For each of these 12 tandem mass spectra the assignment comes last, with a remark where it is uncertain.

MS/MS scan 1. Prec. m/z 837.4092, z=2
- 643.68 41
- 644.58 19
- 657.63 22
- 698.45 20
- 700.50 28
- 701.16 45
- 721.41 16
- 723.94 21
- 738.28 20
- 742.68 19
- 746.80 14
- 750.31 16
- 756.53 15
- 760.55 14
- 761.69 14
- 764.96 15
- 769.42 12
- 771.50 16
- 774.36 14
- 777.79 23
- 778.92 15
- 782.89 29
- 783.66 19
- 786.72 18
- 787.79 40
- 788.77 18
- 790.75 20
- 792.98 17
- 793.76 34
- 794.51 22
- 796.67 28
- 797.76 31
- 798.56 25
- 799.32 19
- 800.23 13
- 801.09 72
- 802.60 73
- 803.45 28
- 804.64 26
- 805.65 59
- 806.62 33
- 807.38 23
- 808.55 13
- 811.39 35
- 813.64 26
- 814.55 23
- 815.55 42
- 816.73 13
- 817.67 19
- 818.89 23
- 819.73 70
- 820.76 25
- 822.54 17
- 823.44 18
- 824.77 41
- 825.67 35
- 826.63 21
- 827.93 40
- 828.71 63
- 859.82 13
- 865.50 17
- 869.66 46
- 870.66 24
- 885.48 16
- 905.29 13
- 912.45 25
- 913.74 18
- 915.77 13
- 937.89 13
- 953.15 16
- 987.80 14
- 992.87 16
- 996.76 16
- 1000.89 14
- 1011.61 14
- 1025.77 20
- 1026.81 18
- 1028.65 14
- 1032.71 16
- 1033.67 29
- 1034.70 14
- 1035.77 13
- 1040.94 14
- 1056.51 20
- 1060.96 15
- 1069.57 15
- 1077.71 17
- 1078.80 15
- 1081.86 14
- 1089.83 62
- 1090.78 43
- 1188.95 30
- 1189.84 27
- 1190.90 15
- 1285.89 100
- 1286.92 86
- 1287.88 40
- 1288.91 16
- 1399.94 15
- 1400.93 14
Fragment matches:
869.66,y7
1032.71,y8 +Y
1089.83,y9 +G
1188.95,y10 +V
1285.89,y11 +P
643.68,y11++
1399.94,y12 +N
793.76,y14++ +SV
827.93,prec-H2O++
870.66,y7 iso1
1090.78,y9 iso1
1189.84,y10 iso1
1286.92,y11 iso1
1400.93,y12 iso1
Likeliest peptide: SSVNPVGYYESELTK with an M+1 precursor (confidence 0.95)

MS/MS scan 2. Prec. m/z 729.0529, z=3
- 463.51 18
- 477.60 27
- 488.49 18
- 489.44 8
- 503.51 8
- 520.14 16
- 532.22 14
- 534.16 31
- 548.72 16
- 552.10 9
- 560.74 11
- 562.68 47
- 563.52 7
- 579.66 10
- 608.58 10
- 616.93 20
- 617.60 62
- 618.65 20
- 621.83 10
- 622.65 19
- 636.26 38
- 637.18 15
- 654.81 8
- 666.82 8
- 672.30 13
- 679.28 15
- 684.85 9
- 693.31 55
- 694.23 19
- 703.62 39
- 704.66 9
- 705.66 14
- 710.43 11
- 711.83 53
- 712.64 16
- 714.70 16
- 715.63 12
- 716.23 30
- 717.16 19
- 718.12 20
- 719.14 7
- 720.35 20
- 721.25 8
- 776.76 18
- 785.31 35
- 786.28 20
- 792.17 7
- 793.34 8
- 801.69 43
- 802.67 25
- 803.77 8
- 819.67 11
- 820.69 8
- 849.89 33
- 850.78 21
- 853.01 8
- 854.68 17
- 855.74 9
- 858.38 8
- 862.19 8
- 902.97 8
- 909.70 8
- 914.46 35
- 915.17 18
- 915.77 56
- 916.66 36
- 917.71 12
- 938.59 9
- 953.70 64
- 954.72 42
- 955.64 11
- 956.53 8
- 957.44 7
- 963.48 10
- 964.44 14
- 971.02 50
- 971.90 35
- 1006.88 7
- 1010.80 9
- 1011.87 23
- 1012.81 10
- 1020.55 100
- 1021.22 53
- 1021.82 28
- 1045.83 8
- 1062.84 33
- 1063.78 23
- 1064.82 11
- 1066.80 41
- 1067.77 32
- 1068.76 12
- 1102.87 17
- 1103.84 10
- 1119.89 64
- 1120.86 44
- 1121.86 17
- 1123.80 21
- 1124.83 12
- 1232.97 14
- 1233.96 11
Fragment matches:
488.49,y4
617.60,y5 +E
801.69,y7 +AL
915.77,y8 +N
1062.84,y9 +F
532.22,y9++
1119.89,y10 +G
560.74,y10++
1232.97,y11 +I
666.82,y12++ +V
854.68,b6
953.70,b7 +V
477.60,b7++
1066.80,b8 +I
534.16,b8++
1123.80,b9 +G
562.68,b9++
636.26,b10++ +F
693.31,b11++ +N
785.31,b13++ +AL
849.89,b14++ +E
489.44,y4 iso1
618.65,y5 iso1
802.67,y7 iso1
855.74,b6 iso1
916.66,y8 iso1
954.72,b7 iso1
1063.78,y9 iso1
1067.77,b8 iso1
1120.86,y10 iso1
1124.83,b9 iso1
1233.96,y11 iso1
Likeliest peptide: WAQHW[+31.9898]IVIGFNALEEIVK (confidence 0.65) or W[+31.9898]AQHWIVIGFNALEEIVK (confidence 0.20)
Positional isomers that this scan does not fully resolve.

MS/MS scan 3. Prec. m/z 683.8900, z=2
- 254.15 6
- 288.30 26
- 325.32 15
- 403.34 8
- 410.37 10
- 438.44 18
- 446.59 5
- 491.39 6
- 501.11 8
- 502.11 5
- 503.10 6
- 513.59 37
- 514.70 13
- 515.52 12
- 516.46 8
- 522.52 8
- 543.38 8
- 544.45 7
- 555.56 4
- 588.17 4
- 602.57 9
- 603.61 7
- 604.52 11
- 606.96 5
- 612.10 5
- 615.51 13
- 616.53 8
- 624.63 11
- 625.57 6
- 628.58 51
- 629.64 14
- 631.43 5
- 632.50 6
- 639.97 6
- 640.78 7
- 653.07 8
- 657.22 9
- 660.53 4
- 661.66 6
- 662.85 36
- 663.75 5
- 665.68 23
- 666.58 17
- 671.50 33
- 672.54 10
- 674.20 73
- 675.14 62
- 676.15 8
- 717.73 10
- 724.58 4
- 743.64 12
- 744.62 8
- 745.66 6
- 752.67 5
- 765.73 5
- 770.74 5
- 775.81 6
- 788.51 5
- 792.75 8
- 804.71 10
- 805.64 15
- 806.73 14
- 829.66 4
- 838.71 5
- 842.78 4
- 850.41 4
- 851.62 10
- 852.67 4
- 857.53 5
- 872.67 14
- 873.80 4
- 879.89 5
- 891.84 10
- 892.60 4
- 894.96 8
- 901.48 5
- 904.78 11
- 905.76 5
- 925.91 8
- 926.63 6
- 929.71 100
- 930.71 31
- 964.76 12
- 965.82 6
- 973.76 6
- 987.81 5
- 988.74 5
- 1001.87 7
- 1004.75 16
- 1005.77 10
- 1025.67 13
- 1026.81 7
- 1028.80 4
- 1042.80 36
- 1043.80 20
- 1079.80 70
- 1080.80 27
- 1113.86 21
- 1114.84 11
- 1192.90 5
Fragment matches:
288.30,y2 +LR
403.34,y3 +D
516.46,y4 +L
615.51,y5 +V
743.64,y6 +Q
872.67,y7 +E
929.71,y8 +G
1042.80,y9 +I
1113.86,y10 +A
325.32,b4
438.44,b5 +I
624.63,b7 +GE
752.67,b8 +Q
851.62,b9 +V
964.76,b10 +L
1079.80,b11 +D
1192.90,b12 +L
410.37,a5
724.58,a8
852.67,b9 iso1
873.80,y7 iso1
930.71,y8 iso1
965.82,b10 iso1
1043.80,y9 iso1
1080.80,b11 iso1
1114.84,y10 iso1
Likeliest peptide: PGVAIGEQVLDLR (confidence 0.99)

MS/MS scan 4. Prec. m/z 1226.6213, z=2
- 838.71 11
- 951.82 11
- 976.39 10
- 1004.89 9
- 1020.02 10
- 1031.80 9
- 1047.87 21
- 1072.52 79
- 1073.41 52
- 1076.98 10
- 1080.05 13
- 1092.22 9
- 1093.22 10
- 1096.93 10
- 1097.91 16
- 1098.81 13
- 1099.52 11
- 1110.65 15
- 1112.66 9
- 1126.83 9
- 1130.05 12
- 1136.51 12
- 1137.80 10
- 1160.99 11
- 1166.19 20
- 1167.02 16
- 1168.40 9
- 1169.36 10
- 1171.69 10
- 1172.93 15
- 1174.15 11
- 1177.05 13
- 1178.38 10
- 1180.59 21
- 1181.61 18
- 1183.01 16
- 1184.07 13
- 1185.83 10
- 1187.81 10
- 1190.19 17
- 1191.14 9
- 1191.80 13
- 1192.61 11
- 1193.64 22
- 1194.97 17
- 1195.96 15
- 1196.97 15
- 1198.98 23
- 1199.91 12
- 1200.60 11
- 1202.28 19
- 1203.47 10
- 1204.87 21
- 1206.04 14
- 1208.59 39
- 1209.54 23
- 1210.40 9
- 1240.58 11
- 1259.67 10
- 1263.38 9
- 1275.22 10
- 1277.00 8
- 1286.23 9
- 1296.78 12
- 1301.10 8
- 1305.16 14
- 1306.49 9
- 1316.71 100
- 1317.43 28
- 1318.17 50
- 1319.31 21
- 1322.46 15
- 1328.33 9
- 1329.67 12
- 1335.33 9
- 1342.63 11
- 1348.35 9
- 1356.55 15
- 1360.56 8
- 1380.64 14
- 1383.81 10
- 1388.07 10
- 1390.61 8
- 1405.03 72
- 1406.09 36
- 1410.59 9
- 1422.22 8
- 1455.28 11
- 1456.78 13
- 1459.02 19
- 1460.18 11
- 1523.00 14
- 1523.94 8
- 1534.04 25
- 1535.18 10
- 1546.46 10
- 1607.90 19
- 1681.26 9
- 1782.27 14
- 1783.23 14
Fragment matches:
838.71,y8
951.82,y9 +L
1405.03,y13
1534.04,y14 +E
1782.27,y16 +TF
1126.83,b9-H2O
1406.09,y13 iso1
1535.18,y14 iso1
1783.23,y16 iso1
Likeliest peptide: WLLQETFEPENLLSTSSLSEK with an M+1 precursor (confidence 0.45) or LYQYSRYPTSIAALSFSRDGR with an M+1 precursor (confidence 0.10)
The evidence is split between these peptides.

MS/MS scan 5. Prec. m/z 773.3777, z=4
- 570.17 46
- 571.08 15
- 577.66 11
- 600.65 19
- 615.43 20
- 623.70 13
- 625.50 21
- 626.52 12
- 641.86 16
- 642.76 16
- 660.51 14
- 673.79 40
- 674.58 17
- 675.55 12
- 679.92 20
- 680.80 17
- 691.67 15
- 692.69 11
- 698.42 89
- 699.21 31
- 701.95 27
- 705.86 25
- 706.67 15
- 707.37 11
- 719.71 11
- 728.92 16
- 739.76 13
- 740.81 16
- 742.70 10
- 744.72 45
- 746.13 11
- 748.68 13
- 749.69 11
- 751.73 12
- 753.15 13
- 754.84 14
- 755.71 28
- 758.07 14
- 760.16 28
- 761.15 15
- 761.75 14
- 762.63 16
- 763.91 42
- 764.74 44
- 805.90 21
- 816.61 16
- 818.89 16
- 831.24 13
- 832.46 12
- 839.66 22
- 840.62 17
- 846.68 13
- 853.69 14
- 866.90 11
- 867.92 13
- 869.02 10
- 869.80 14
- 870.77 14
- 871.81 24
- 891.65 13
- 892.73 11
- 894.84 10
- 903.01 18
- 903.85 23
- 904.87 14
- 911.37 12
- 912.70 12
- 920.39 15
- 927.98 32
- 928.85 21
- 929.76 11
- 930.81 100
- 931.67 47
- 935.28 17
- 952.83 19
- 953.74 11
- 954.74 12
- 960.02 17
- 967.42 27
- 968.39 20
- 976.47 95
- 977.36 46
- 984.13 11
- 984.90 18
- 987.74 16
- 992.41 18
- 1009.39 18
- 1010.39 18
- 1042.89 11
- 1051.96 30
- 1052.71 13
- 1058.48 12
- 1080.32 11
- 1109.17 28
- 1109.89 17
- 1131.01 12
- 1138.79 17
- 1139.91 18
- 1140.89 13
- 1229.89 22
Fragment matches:
853.69,y13++
976.47,b19++
Likeliest peptide: MHIAEM[+15.9949]GSGGPTVVLLHGFPETWYTWR with an M+2 precursor (confidence 0.60) or M[+15.9949]HIAEMGSGGPTVVLLHGFPETWYTWR with an M+2 precursor (confidence 0.35)
Positional isomers that this scan does not fully resolve.

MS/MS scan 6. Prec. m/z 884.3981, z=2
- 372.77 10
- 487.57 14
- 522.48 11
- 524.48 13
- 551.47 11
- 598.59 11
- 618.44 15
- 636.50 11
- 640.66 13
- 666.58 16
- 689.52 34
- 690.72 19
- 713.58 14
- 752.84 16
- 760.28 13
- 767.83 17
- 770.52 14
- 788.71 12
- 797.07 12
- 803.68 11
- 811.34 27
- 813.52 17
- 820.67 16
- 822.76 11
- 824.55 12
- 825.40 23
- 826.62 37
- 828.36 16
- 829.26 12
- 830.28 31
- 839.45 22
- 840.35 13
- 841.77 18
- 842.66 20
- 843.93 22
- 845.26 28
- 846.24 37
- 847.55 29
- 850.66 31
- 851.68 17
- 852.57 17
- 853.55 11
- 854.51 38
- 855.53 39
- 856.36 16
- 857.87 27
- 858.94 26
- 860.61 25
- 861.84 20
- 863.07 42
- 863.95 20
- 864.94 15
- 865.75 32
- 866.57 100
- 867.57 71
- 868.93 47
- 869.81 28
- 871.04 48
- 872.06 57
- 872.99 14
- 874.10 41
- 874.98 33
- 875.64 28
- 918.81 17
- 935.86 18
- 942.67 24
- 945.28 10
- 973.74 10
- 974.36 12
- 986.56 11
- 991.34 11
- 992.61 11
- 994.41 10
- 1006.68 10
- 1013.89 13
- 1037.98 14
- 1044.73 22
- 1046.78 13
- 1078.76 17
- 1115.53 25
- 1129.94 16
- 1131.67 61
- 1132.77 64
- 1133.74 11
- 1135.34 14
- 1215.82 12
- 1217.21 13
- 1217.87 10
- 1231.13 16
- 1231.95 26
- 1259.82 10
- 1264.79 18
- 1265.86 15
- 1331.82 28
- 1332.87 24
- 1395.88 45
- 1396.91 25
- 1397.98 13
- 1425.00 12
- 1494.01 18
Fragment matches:
689.52,y6
826.62,y7 +H
1044.73,y9 +SM
1131.67,y10 +S
1331.82,y12 +TV
666.58,y12++
797.07,y14++ +NF
636.50,b6
1264.79,b12
1395.88,b13 +M
618.44,b6-H2O
690.72,y6 iso1
1265.86,b12 iso1
1332.87,y12 iso1
1396.91,b13 iso1
Likeliest peptide: SSNFTVSSMHGEMPQK with an M+1 precursor (confidence 0.55)

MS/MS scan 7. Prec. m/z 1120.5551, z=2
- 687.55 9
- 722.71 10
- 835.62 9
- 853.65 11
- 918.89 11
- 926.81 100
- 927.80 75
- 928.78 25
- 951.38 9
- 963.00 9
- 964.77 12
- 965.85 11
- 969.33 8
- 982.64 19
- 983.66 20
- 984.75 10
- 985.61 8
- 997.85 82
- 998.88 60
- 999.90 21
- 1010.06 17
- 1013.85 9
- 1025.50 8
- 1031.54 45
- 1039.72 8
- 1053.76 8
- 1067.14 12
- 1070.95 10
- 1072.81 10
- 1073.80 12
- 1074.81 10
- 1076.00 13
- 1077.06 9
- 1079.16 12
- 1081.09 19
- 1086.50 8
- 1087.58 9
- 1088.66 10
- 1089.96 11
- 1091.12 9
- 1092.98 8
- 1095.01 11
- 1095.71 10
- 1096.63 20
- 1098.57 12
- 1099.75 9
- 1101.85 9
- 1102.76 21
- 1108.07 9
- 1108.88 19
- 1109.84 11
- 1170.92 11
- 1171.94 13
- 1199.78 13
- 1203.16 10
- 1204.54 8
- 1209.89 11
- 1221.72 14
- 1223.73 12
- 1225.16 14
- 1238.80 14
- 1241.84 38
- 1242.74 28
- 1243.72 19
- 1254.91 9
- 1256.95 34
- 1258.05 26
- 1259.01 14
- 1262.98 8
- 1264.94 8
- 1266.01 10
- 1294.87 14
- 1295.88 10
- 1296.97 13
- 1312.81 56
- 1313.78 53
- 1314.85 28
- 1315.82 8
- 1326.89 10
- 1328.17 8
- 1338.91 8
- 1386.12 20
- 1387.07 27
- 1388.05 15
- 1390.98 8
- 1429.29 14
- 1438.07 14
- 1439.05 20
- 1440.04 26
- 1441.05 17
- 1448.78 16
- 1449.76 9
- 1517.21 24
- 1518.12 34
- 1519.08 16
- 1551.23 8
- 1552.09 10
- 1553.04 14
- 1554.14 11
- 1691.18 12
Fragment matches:
926.81,y8
997.85,y9 +A
1256.95,y11 +MQ
1386.12,y12 +E
853.65,b8
982.64,b9 +E
1241.84,b11 +MQ
1312.81,b12 +A
1108.88,y10-NH3
835.62,b8-H2O
1095.71,b10-H2O
1223.73,b11-H2O
927.80,y8 iso1
998.88,y9 iso1
1109.84,y10-NH3 iso1
1242.74,b11 iso1
1258.05,y11 iso1
1313.78,b12 iso1
Likeliest peptide: GMFSEAVMEMQAPVESLLIR with an M+2 precursor (confidence 0.55)

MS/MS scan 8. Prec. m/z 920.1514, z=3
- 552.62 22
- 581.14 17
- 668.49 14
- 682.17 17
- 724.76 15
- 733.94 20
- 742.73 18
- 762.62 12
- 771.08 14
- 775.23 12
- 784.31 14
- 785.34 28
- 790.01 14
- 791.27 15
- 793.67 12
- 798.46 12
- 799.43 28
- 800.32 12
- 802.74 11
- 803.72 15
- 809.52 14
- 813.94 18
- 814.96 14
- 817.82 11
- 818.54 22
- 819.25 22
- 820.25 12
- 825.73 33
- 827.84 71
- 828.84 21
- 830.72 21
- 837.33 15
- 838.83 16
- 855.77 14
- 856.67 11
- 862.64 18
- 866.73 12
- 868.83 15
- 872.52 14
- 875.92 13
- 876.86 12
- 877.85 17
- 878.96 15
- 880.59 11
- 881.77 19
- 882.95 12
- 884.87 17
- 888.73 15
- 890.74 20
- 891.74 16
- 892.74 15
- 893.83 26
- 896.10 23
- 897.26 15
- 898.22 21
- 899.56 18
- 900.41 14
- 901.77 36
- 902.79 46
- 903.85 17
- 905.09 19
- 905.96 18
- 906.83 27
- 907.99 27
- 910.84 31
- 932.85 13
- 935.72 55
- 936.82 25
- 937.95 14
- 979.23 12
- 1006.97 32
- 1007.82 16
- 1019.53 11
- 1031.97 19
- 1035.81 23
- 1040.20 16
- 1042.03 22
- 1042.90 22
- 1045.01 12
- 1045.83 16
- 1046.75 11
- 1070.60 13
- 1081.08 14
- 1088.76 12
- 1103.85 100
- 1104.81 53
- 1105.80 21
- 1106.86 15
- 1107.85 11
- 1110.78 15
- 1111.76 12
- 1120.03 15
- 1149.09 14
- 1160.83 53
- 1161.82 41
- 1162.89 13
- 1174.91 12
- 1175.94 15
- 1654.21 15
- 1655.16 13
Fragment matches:
668.49,y6
935.72,y9 +PAV
1103.85,y11 +PA
1160.83,y12 +G
581.14,y12++
742.73,b14++
827.84,b16++ +IG
902.79,b18-H2O++
552.62,y11++ or b5
936.82,y9 iso1
1104.81,y11 iso1
1161.82,y12 iso1
Likeliest peptide: SSTIYIHPPETVTGIGPAPAVATFSSR with an M+2 precursor (confidence 0.85)

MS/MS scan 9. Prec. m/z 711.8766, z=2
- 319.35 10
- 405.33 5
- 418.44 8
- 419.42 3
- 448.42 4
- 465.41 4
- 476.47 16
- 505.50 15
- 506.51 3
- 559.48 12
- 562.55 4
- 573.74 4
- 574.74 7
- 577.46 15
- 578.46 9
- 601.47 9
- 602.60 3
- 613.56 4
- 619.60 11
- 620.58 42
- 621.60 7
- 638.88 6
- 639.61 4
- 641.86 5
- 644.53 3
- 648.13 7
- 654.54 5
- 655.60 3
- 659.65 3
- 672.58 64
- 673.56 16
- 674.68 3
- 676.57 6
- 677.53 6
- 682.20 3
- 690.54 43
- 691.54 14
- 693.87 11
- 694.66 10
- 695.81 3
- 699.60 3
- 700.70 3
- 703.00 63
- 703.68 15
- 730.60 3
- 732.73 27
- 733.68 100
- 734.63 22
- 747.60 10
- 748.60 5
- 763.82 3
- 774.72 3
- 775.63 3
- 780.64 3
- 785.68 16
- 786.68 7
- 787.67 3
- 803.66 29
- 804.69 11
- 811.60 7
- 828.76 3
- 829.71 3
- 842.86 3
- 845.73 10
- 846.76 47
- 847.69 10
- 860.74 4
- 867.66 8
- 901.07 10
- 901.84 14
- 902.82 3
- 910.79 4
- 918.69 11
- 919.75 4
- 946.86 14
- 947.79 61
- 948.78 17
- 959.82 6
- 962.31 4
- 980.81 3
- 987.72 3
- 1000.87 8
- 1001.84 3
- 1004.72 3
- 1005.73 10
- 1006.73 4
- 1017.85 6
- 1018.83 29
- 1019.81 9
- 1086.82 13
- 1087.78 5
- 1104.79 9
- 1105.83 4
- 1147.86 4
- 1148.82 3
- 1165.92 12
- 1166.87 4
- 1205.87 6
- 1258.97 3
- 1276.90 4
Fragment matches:
319.35,y3 +TAK
418.44,y4 +V
505.50,y5 +S
620.58,y6 +N[+0.9840]
733.68,y7 +I
846.76,y8 +I
947.79,y9 +T
1018.83,y10 +A
1165.92,y11 +F
648.13,y12++ +E
405.33,b4
476.47,b5 +A
577.46,b6 +T
690.54,b7 +I
803.66,b8 +I
918.69,b9 +N[+0.9840]
1005.73,b10 +S
1104.79,b11 +V
1205.87,b12 +T
828.76,y8-H2O
829.71,y8-NH3
1000.87,y10-H2O
1147.86,y11-H2O
559.48,b6-H2O
672.58,b7-H2O
785.68,b8-H2O
987.72,b10-H2O
1086.82,b11-H2O
448.42,a5
703.00,prec-H2O++
506.51,y5 iso1
621.60,y6 iso1
673.56,b7-H2O iso1
691.54,b7 iso1
734.63,y7 iso1
786.68,b8-H2O iso1
804.69,b8 iso1
847.69,y8 iso1
919.75,b9 iso1
948.78,y9 iso1
1006.73,b10 iso1
1019.81,y10 iso1
1105.83,b11 iso1
1166.87,y11 iso1
Likeliest peptide: GAEFATIIN[+0.9840]SVTAK (confidence 0.99)

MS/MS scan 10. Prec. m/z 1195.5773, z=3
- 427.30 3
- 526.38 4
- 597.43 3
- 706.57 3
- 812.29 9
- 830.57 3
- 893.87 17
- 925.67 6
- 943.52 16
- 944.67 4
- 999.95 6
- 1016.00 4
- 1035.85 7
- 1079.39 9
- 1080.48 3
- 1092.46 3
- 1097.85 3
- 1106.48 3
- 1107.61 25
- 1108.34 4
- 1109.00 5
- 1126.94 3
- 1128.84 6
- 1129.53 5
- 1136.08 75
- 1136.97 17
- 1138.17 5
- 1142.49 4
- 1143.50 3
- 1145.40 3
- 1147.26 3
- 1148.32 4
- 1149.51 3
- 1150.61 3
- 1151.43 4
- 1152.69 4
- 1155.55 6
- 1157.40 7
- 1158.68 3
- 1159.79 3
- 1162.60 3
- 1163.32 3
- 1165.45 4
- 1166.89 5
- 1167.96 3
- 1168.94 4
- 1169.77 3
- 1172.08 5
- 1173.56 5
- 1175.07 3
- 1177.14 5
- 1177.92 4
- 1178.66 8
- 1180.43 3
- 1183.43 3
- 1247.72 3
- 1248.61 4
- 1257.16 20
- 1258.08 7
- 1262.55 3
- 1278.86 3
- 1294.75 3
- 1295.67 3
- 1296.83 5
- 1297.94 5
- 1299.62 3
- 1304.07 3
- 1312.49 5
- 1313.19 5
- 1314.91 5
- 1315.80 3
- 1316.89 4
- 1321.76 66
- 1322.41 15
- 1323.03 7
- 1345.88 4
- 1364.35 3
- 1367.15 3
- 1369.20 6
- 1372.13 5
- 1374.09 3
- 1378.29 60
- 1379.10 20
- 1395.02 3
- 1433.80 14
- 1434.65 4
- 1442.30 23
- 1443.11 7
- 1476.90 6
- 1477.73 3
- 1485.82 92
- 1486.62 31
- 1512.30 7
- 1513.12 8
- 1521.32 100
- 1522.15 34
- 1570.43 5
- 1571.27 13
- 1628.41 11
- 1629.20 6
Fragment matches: no assignments
Likeliest peptide: none found

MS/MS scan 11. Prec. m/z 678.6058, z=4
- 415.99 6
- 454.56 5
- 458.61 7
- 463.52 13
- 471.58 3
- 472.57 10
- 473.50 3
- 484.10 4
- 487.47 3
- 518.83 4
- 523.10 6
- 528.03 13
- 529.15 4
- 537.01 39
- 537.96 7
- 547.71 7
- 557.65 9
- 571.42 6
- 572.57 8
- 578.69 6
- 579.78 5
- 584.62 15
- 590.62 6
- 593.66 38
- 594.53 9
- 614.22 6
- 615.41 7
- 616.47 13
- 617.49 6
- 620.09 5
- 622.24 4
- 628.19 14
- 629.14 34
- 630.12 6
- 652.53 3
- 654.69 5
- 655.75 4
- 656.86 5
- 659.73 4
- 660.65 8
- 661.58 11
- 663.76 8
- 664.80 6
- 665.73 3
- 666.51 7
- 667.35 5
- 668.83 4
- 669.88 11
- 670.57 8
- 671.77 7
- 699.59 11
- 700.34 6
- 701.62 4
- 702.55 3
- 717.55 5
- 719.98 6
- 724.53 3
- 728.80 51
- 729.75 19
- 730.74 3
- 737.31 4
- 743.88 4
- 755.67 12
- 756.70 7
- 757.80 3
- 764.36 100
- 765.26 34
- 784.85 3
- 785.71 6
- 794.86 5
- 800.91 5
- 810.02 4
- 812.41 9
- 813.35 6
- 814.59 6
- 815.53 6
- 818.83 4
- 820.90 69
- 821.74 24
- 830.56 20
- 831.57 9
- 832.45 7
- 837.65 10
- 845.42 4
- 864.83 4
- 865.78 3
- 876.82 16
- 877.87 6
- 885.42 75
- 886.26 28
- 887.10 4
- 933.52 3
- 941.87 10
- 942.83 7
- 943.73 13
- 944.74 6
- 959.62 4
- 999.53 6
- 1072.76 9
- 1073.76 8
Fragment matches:
487.47,y5
616.47,y6 +E
557.65,y10++
728.80,y13++ +NDL
764.36,y14++ +A
820.90,y15++ +I
885.42,y16++ +E
941.87,y17++ +L
717.55,b6
830.56,b7 +L
943.73,b8 +L
472.57,b8++
1072.76,b9 +E
537.01,b9++
593.66,b10++ +I
629.14,b11++ +A
699.59,b18+++ or b6-H2O
617.49,y6 iso1
831.57,b7 iso1
944.74,b8 iso1
Likeliest peptide: TTNRDELLEIANDLFHNVEAGVLK (confidence 0.99)
Termini: one end was not made by the enzyme

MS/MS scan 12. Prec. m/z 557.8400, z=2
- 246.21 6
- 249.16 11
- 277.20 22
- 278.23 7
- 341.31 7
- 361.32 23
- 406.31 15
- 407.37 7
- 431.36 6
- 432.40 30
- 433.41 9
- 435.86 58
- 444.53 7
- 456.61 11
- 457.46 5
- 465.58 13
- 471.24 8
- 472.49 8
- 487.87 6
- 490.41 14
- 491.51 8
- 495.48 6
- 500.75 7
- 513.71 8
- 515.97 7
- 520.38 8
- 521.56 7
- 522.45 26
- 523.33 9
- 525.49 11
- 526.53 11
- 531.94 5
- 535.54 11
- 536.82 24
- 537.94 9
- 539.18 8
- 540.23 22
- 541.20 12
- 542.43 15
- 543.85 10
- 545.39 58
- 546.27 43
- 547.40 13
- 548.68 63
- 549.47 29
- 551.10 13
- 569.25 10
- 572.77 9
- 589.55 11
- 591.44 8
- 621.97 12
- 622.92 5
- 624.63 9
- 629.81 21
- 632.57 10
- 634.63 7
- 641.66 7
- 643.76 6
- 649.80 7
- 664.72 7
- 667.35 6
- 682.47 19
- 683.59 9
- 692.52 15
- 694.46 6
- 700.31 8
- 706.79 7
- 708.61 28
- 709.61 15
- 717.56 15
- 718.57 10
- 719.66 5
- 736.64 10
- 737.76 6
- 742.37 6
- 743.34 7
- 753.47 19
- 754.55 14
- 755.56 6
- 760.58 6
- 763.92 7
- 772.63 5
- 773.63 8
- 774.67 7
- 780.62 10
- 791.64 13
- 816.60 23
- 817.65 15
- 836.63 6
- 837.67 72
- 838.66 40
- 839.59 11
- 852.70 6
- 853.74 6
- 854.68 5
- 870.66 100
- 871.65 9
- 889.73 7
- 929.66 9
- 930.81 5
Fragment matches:
361.32,y3 +VSR
490.41,y4 +E
589.55,y5 +V
717.56,y6 +Q
816.60,y7 +V
929.66,y8 +I
465.58,y8++
525.49,b5
624.63,b6 +V
753.47,b7 +E
852.70,b8 +V
548.68,prec-H2O++
817.65,y7 iso1
930.81,y8 iso1
Likeliest peptide: ALIVQVEVSR with an M+1 precursor (confidence 0.80)

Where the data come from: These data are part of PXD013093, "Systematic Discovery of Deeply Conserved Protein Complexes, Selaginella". Derived from Selaginella moellendorffii. Native extract in Tris/NaCl/NP40 buffer; SEC or triple-column ion exchange (PolyWax, PolyWax, PolyCAT) HPLC fractionation; SP3 or ultrafiltration buffer exchange, reduction/alkylation, trypsin digest, C18 desalting; 75 min data-dependent LC-MS/MS on Orbitrap Fusion/Lumos. Digestion of the proteins employed trypsin. The instrument in this experiment was Orbitrap Fusion Lumos. Low-resolution MS/MS; allow 0.5 m/z on fragment masses.